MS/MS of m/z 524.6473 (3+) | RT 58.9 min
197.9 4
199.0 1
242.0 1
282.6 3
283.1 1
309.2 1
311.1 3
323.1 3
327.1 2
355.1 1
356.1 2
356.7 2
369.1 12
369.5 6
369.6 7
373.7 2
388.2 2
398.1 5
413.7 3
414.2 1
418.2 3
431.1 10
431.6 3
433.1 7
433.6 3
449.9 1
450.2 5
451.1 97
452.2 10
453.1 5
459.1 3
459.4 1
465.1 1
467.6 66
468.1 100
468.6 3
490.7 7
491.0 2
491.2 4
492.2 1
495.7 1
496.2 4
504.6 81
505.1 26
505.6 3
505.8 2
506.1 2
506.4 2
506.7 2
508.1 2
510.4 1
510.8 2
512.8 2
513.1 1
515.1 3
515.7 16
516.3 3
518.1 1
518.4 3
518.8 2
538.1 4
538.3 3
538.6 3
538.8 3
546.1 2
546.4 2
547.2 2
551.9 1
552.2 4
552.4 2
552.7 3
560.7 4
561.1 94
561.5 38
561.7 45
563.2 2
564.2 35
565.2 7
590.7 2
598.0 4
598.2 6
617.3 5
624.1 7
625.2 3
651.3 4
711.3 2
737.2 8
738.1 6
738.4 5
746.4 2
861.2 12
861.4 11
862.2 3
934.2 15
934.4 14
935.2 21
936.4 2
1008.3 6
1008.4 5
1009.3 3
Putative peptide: [TMTpro]-QLAEDFLK[TMTpro]
Est. probability: 85%
Alternatives: other (confidence 15%)
Modified residues: a TMTpro tag on the N-terminus and a TMTpro tag on K8
Molecular formula: C60[13C]14H120N12[15N]4O20
Monoisotopic mass: 1570.9216 Da
Precursor mass error: -1.0 ppm
Matched intensity: 39%
Bond coverage: 6 of 7
Neutral mass: 1570.920 Da
Residues the ladder does not order: L2-A3
Marked peaks: y1 (451.1); y2 (564.2); y3 (711.3); y4²⁺ (413.7); b1 (433.1); b3 (617.3); b4 (746.4); b5 (861.2); b5²⁺ (431.1); b6 (1008.3); b6²⁺ (504.6); b7²⁺ (561.1); y2-NH3 (547.2); y1 isotope (452.2); y2 isotope (565.2)

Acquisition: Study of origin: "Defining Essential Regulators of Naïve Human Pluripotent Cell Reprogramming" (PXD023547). The sample comes from Homo sapiens. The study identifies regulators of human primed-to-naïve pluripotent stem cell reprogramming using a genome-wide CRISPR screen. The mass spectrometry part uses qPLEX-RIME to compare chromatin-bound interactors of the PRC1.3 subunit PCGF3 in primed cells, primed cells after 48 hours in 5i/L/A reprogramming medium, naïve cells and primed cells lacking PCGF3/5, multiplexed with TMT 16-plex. Sample conditions: material: pluripotent stem cell chromatin; extract: anti-PCGF3+5 chromatin immunoprecipitation (RIME). The peptides result from digestion with trypsin. Recorded with CID fragmentation (instrument: Orbitrap Fusion Lumos). MS2 resolution: low (0.5 m/z tolerance).